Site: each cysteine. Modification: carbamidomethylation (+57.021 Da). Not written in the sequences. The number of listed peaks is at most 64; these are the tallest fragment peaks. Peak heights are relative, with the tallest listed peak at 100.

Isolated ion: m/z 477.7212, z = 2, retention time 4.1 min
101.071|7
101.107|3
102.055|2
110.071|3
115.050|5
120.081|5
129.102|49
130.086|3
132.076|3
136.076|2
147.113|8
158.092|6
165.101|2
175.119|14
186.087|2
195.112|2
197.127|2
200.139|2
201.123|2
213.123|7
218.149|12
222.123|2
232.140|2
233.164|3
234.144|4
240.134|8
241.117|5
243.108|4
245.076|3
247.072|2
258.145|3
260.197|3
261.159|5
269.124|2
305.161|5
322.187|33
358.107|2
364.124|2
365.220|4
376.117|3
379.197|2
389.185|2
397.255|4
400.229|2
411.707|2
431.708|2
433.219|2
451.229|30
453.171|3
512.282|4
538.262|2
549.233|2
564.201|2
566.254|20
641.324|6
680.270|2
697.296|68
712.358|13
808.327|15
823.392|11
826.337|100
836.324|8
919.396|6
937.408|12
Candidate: KEMDEFR
How sure: 99%
Monoisotopic mass: 953.4277 Da
Precursor error: +0.2 ppm
Explained intensity: 60%
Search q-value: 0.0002
Measured neutral mass: 953.428 Da
Residues the ladder does not order: none
What each peak is: 826.337: y6, 697.296: y5, 322.187: y2, 451.229: y3, 566.254: y4, 808.327: y6-H2O, 175.119: y1, 240.134: b2-H2O, 158.092: y1-NH3, 120.081: immonium F, 305.161: y2-NH3, 241.117: b2-NH3, 376.117: int. EMD, 101.107: a1, 245.076: int. DE, 258.145: b2, 433.219: y3-H2O, 680.270: y5-NH3, 549.233: y4-NH3, 102.055: immonium E, 389.185: b3, 358.107: int. EMD-H2O, 247.072: int. MD

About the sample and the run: enzyme=trypsin. Data were collected on Orbitrap Fusion Lumos.